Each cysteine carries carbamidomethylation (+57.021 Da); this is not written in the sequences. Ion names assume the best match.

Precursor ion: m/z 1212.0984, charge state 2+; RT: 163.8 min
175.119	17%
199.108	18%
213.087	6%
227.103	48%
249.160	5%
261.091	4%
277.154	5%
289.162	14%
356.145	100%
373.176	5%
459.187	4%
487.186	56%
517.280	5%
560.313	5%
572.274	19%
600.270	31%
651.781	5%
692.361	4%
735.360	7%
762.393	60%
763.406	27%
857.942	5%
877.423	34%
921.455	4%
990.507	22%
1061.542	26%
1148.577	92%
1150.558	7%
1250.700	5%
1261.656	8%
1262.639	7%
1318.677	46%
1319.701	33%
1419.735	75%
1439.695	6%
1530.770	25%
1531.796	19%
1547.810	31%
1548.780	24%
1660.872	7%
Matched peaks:
- 175.119: y1
- 560.313: y5
- 762.393: y7
- 877.423: y8
- 990.507: y9
- 1061.542: y10
- 1148.577: y11
- 1261.656: y12
- 1318.677: y13
- 1419.735: y14
- 1660.872: y16
- 277.154: b2
- 1530.770: y15-NH3
- 249.160: a2
- 199.108: int. PE-CO
- 227.103: int. PE
- 261.091: int. EM
- 356.145: int. PEE
- 487.186: int. PEEM
- 600.270: int. PEEMI
Match: IYPEEMIQTGISAIDAMNSIAR
Match confidence: 0.99
Other candidates: n/a
Modifications: none; Molecular formula: C104H171N27O35S2; Error: -2.1 ppm; Matched intensity: 74%; Backbone bonds with an ion: 12 of 21; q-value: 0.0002; Observed mass: 2422.182 Da

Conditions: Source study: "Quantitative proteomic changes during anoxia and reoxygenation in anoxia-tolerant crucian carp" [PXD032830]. Sample details: organism: Carassius carassius. Proteolysis: trypsin. The measurements were made on Q Exactive.